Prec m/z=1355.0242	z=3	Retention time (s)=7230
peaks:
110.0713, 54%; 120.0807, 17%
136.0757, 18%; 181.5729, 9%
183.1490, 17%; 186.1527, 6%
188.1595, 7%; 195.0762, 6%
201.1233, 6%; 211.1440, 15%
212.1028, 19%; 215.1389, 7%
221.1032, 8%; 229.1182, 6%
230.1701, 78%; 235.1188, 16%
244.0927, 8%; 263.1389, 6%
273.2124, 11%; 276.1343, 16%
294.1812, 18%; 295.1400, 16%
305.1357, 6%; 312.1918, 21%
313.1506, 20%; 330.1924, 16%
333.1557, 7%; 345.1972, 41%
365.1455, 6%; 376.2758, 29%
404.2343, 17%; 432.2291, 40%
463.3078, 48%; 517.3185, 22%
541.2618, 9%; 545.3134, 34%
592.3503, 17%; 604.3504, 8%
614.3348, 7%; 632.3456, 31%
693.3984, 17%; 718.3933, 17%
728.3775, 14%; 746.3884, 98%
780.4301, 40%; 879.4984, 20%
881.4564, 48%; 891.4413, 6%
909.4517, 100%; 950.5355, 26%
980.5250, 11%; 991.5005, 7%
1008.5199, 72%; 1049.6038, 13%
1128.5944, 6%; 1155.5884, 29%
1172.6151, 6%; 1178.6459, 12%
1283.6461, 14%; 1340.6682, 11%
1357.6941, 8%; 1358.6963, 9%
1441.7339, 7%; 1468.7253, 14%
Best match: (tmt)-DSLSNYVFQGQHPLTLNESNPNTVEVAVSTESK(tmt)
Match confidence: 99%
Competing matches: none in contention
Mods: a TMT 6/10/11-plex tag on the N-terminus and a TMT 6/10/11-plex tag on K33 | Formula: C171[13C]8H282N44[15N]2O61 | Calculated monoisotopic mass: 4062.0588 Da | Error: -2.0 ppm | Matched intensity: 93% | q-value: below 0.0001 | Protein: Glutamate receptor ionotropic, NMDA 2A (Grin2a, P35436) | Residues: 973-1005 | Taxon: Mus musculus | Precursor neutral mass: 4062.051 Da
Labelled peaks: Imm-H (110.0713) | Imm-F (120.0807) | Imm-Y (136.0757) | internal PL-CO (183.1490) | internal SL (201.1233) | internal PL (211.1440) | internal NP (212.1028) | internal LT (215.1389) | internal VE (229.1182) | intact tag (230.1701) | internal HP (235.1188) | internal NE (244.0927) | internal YV (263.1389) | internal FQ (276.1343) | internal PLT-H2O (294.1812) | internal PNT-H2O (295.1400) | internal PLT (312.1918) | internal PNT (313.1506) | internal FQG (333.1557) | b1 (345.1972) | internal SNY (365.1455) | y1 (376.2758) | a2 (404.2343) | b2 (432.2291) | y2 (463.3078) | a3 (517.3185) | internal PNTVE (541.2618) | b3 (545.3134) | y3 (592.3503) | a4 (604.3504) | b4-H2O (614.3348) | b4 (632.3456) | y4 (693.3984) | a5 (718.3933) | b5-H2O (728.3775) | b5 (746.3884) | y5 (780.4301) | y6 (879.4984) | a6 (881.4564) | b6-H2O (891.4413) | b6 (909.4517) | y7 (950.5355) | a7 (980.5250) | b7-NH3 (991.5005) | b7 (1008.5199) | y8 (1049.6038) | b8 (1155.5884) | y20-NH3++ (1172.6151) | y9 (1178.6459) | b9 (1283.6461) | b10 (1340.6682) | b11 (1468.7253)

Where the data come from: Organism: Mus musculus. Experimental condition: strain: C57BL/6J background; material: hippocampus; time: postnatal day 20; extract: total proteome (phospho-enrichment flow-through), high-pH reversed-phase fraction; tmt mix: 5 control and 5 Ndr1/2 double knockout hippocampi; fraction: high-pH fraction 4. Proteolytic enzyme: trypsin. These are HCD spectra acquired on Orbitrap Eclipse.